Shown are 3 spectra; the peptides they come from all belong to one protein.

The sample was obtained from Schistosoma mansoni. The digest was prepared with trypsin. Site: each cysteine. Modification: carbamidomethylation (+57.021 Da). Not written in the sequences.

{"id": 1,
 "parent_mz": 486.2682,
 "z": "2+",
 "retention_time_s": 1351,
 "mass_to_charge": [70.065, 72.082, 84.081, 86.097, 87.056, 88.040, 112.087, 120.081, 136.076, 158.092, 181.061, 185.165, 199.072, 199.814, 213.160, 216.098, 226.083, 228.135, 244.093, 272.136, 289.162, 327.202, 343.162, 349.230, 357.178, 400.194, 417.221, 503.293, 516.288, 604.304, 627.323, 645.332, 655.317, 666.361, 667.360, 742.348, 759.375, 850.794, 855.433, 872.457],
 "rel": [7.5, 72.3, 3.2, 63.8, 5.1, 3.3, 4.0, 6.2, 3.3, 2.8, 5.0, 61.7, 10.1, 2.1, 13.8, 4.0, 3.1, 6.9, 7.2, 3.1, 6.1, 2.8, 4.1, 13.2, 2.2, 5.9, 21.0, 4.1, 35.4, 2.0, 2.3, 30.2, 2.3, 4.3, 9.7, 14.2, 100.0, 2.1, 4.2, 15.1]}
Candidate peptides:
#1 VLNEVQNR 99%
Peak assignments:
289.162,y(2)
417.221,y(3)
516.288,y(4)
645.332,y(5)
759.375,y(6)
872.457,y(7)
213.160,b(2)
327.202,b(3)
158.092,y(1)-NH3
272.136,y(2)-NH3
400.194,y(3)-NH3
627.323,y(5)-H2O
742.348,y(6)-NH3
855.433,y(7)-NH3
185.165,a(2)
216.098,internal NE-CO
226.083,internal NE-H2O
228.135,internal LN
244.093,internal NE
343.162,internal NEV
357.178,internal LNE
72.082,imm V
86.097,imm L/I
87.056,imm N
112.087,imm R-NH3

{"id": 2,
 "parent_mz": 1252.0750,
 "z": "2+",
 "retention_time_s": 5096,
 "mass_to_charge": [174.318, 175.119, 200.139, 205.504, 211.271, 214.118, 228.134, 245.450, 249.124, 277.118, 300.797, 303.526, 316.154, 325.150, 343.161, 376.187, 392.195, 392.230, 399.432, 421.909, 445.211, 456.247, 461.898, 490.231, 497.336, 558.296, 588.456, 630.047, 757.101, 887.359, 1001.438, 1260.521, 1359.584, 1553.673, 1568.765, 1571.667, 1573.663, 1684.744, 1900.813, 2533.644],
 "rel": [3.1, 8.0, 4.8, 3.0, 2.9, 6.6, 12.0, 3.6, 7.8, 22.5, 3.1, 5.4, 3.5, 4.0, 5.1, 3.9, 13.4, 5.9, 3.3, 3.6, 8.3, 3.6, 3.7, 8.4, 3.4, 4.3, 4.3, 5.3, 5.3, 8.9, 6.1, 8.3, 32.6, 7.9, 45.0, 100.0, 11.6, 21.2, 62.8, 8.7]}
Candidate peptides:
#1 FEVNISELPDVMEISSYMEDR 99%
Peak assignments:
175.119,y(1)
887.359,y(7)
1260.521,y(10)
1359.584,y(11)
1571.667,y(13)
1684.744,y(14)
1900.813,y(16)
277.118,b(2)
376.187,b(3)
490.231,b(4)
1553.673,y(13)-H2O
249.124,a(2)
200.139,internal NI-CO
214.118,internal VN
228.134,internal NI
325.150,internal EVN-H2O
343.161,internal EVN
456.247,internal EVNI

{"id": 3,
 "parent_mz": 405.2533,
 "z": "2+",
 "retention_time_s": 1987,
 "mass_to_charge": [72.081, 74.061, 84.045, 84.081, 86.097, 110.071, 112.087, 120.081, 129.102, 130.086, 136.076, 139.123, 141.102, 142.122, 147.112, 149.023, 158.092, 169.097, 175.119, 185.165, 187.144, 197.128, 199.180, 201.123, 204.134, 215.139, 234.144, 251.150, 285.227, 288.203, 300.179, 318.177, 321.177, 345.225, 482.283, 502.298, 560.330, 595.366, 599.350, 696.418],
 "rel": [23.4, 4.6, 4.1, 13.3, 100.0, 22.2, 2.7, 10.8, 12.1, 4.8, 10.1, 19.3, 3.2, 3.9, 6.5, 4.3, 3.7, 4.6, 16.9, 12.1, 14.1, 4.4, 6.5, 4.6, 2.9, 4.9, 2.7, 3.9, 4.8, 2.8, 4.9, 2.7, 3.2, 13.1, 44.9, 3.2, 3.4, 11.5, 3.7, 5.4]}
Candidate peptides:
#1 LTLHGLR 99%
Peak assignments:
175.119,y(1)
288.203,y(2)
345.225,y(3)
482.283,y(4)
595.366,y(5)
696.418,y(6)
215.139,b(2)
158.092,y(1)-NH3
197.128,b(2)-H2O
187.144,a(2)
251.150,internal LH
74.061,imm T
86.097,imm L/I
110.071,imm H
112.087,imm R-NH3

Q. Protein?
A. RNA helicase (G4V6L7).

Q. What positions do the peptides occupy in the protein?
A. LTLHGLR (256-262), VLNEVQNR (398-405), FEVNISELPDVMEISSYMEDR (406-426).

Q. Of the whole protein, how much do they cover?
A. Out of 426 residues, 36; that is 8%.